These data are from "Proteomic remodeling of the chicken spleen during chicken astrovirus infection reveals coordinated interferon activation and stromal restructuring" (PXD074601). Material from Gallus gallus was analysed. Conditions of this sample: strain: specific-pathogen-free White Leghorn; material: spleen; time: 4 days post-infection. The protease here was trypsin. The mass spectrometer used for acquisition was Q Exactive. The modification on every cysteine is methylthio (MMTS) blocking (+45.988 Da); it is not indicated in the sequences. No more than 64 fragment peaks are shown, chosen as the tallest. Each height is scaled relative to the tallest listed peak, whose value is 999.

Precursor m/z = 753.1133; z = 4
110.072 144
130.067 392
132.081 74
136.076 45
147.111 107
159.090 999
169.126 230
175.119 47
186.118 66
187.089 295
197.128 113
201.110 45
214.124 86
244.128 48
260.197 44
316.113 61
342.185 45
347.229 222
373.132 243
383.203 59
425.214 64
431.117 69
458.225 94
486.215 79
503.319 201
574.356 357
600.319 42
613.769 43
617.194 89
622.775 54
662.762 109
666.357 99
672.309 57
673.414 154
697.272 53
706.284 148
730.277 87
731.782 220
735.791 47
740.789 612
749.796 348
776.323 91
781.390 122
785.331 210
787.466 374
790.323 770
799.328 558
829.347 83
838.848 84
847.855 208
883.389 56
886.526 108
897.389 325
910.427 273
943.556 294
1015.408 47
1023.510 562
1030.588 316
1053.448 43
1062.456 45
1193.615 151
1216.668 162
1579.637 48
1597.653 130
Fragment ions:
147.11: y1
260.20: y2
347.23: y3
503.32: y5
574.36: y6
787.47: y8
886.53: y9
943.56: y10
1030.59: y11
1216.67: y12
431.12: b4
617.19: b5
730.28: b6
829.35: b7
1015.41: b9
662.76: b12(2+)
706.28: b13(2+)
749.80: b14(2+)
1597.65: b15
799.33: b15(2+)
847.86: b16(2+)
897.39: b17(2+)
1062.46: b20(2+)
600.32: y12-NH3(2+)
697.27: b13-H2O(2+)
740.79: b14-H2O(2+)
1579.64: b15-H2O
790.32: b15-H2O(2+)
838.85: b16-H2O(2+)
1053.45: b20-H2O(2+)
197.13: internal VP
244.13: internal SGV
110.07: immonium H
159.09: immonium W
Likeliest peptide: SCHGWIVGEHGDSSVPVWSGVNVAGVSLK [near certain, 99%]
PTMs: only the fixed ones
Molecular formula: C132H201N37O40S2
Matched intensity: 64%
Protein: L-lactate dehydrogenase A chain (LDHA, P00340)
Residues: 184-212
Taxon: Gallus gallus
Observed mass: 3008.424 Da